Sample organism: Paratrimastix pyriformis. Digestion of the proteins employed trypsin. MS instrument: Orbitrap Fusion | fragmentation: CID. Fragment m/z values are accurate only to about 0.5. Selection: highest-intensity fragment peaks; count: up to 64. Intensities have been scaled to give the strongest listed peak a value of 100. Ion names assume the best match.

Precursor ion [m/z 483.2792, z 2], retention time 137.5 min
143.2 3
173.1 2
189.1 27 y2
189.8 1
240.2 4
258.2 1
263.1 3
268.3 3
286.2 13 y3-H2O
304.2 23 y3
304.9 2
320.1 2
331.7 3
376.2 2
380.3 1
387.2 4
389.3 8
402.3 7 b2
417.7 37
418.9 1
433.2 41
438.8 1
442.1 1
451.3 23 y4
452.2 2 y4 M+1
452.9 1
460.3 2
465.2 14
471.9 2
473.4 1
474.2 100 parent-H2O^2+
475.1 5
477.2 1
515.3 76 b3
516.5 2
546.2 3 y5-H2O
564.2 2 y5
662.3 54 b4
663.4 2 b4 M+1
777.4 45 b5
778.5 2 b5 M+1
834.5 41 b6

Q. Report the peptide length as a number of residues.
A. It contains 7 residues.

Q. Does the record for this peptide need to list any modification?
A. Yes, it bears a TMT 6/10/11-plex tag on the N-terminus.

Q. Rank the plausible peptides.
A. (+229.16)-TALFDGL
Match confidence: 0.99

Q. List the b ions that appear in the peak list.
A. b2, b3, b4, b5 and b6.